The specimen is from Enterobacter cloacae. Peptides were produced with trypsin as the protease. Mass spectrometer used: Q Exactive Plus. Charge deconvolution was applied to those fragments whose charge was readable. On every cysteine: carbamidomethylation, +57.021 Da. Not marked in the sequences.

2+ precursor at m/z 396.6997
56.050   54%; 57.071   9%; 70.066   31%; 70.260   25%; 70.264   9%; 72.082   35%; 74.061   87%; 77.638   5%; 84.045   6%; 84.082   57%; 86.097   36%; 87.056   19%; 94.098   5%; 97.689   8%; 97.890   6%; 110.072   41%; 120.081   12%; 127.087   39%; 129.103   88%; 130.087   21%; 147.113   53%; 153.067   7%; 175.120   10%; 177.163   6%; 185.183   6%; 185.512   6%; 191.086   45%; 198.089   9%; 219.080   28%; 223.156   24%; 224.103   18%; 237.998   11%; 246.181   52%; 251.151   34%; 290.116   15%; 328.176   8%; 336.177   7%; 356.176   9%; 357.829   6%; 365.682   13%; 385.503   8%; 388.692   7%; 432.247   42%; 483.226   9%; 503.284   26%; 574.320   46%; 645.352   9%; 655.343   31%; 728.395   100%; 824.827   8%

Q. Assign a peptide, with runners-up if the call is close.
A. M[+15.9949]AAAGEVK
Estimated confidence: almost certain, 99%

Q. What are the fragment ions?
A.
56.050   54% ?; 57.071   9% ?; 70.066   31% ?; 70.260   25% ?; 70.264   9% ?; 72.082   35% V immonium; 74.061   87% ?; 77.638   5% ?; 84.045   6% E-H2O immonium; 84.082   57% K-NH3 immonium; 86.097   36% ?; 87.056   19% ?; 94.098   5% ?; 97.689   8% ?; 97.890   6% ?; 110.072   41% ?; 120.081   12% ?; 127.087   39% ?; 129.103   88% y1-H2O; 130.087   21% y1-NH3; 147.113   53% y1; 153.067   7% ?; 175.120   10% ?; 177.163   6% ?; 185.183   6% ?; 185.512   6% ?; 191.086   45% a2; 198.089   9% ?; 219.080   28% b2; 223.156   24% ?; 224.103   18% ?; 237.998   11% ?; 246.181   52% y2; 251.151   34% ?; 290.116   15% b3; 328.176   8% ?; 336.177   7% ?; 356.176   9% ?; 357.829   6% ?; 365.682   13% ?; 385.503   8% ?; 388.692   7% ?; 432.247   42% y4; 483.226   9% ?; 503.284   26% y5; 574.320   46% y6; 645.352   9% y7; 655.343   31% ?; 728.395   100% ?; 824.827   8% ?